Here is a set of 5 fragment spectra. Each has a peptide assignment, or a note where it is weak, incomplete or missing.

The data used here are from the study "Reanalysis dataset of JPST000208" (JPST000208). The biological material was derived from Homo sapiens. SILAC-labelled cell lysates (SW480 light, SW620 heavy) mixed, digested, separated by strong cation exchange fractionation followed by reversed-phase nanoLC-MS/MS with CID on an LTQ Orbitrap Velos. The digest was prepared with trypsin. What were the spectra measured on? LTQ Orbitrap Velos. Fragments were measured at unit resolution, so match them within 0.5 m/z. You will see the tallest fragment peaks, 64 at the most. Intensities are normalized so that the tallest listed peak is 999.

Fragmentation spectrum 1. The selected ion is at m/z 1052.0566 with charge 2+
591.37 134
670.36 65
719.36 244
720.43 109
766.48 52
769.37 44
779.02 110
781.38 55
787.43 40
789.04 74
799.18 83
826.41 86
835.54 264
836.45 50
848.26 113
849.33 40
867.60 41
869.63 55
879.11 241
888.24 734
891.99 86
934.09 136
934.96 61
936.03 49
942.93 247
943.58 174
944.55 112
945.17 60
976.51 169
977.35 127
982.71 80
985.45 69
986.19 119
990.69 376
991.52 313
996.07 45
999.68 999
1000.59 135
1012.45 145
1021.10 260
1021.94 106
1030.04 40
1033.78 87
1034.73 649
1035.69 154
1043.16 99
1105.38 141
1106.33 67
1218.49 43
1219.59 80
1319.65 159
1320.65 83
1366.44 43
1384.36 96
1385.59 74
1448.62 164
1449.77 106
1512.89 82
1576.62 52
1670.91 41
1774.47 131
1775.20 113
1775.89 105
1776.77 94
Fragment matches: y5 at 591.37, y6 at 719.36, y6 isotope at 720.43, b7-H2O at 766.48, y13++ at 789.04, y7 at 848.26, y7 isotope at 849.33, b8-H2O at 867.60, y15++ at 888.24, b16++ at 942.93, y8 at 976.51, y8 isotope at 977.35, y17-H2O++ at 986.19, b17-H2O++ at 990.69, b17++ at 999.68, parent-H2O++ at 1043.16, y9 at 1105.38, y9 isotope at 1106.33, y10 at 1218.49, y11 at 1319.65, y11 isotope at 1320.65, y12 at 1448.62, y12 isotope at 1449.77, b13 at 1512.89, y13 at 1576.62
Peptide matches: {"NTLPTKETIEQEKRSEIS": "high, 99%"}
Precursor error: +6.2 ppm

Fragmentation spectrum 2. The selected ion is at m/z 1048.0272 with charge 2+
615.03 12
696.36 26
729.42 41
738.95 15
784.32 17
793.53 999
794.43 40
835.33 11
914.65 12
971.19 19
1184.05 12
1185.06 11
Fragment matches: y13++ at 696.36, y15++ at 793.53, y8 at 835.33
Peptide matches: {"(pyro)-QIGIDPPRGVLMYGPPGC(cam)GK": "low, 60%"}

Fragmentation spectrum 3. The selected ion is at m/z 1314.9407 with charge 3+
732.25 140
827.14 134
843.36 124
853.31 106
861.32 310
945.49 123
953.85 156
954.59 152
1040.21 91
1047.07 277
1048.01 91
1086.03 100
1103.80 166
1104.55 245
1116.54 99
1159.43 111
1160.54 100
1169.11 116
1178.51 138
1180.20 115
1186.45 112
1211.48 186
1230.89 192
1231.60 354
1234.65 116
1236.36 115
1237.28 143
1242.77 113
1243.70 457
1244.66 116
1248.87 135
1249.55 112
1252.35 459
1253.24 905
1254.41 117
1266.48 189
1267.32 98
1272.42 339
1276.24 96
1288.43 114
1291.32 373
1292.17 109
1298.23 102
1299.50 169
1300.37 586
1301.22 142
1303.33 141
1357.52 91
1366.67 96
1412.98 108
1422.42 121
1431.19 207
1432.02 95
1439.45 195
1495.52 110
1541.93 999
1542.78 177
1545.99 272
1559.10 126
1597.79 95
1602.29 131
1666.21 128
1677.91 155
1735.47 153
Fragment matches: y7 at 732.25, y8-H2O at 843.36, b8 at 853.31, y8 at 861.32, y18++ at 953.85, y20++ at 1047.07, y11-H2O or y31+++ at 1116.54, y33+++ at 1178.51, b11 or y34+++ at 1211.48, y12 at 1231.60, y24-H2O++ at 1243.70, y24++ at 1252.35, b36+++ at 1266.48, y26++ at 1366.67, y27++ at 1431.19, b13 at 1439.45, y28++ at 1495.52, b29++ at 1541.93, y29++ at 1545.99, y16 at 1677.91
Peptide matches: {"(pyro)-QAEVANQETKEDLPAENGETKTEESPASDEAGEKEAK": "fairly high, 90%"}
Precursor error: +5.8 ppm

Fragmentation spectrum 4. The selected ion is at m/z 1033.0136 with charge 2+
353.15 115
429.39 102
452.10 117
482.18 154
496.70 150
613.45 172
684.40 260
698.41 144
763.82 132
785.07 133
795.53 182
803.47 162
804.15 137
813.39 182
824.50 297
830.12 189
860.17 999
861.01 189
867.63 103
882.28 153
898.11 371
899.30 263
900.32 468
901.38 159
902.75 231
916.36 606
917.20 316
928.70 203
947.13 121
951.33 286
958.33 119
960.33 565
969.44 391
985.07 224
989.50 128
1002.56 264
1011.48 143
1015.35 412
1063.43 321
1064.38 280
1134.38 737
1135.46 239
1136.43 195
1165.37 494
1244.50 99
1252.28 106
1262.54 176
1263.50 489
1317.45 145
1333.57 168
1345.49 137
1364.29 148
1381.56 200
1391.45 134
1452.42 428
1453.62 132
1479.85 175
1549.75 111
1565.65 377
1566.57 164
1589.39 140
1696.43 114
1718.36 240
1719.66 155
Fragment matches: b4-H2O at 353.15, b5-H2O at 482.18, y5 at 613.45, y6 at 684.40, b8-H2O at 785.07, b8 at 803.47, y7 at 813.39, b16++ at 860.17, y8-H2O at 882.28, y8 at 900.32, y8 isotope at 901.38, b17++ at 916.36, y17++ at 947.13, b18++ at 960.33, b10 at 1002.56, y9 at 1063.43, y10 at 1134.38, y10 isotope at 1135.46, b11 at 1165.37, y11-H2O at 1244.50, y11 at 1262.54, b13 at 1381.56, y12 at 1391.45, b14 at 1452.42, b14 isotope at 1453.62, y14 at 1565.65, y14 isotope at 1566.57
Peptide matches: {"ATVVESSEKAYSEAHEISK": "high, 99%"}
Precursor error: +5.6 ppm

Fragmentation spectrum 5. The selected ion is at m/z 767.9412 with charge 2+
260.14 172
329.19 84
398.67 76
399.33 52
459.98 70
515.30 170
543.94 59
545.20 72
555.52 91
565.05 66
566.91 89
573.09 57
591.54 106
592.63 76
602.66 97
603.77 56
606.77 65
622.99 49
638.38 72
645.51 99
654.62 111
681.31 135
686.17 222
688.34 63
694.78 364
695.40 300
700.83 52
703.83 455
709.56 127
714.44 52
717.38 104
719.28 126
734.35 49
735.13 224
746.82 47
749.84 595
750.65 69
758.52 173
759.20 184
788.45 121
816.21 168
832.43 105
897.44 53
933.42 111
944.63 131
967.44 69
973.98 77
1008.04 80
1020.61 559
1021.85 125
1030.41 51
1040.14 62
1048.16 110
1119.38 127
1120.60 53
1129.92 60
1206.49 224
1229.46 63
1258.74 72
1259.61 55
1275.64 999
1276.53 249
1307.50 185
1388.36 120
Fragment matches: y2 at 260.14, b3 at 329.19, b5 at 515.30, y5-H2O at 573.09, y12++ at 654.62, b13++ or y13-H2O++ at 694.78, y13++ at 703.83, y6 at 719.28, a8 at 788.45, b8 at 816.21, y7 at 832.43, y8 at 933.42, b9 at 944.63, y9 at 1020.61, y10 at 1119.38, y11 at 1206.49, b12-NH3 at 1258.74, b12-NH3 isotope at 1259.61, b12 at 1275.64, b12 isotope at 1276.53, y12 at 1307.50
Peptide matches: {"KVTSVSTLKSEDIK": "high, 99%"}
Precursor error: +4.2 ppm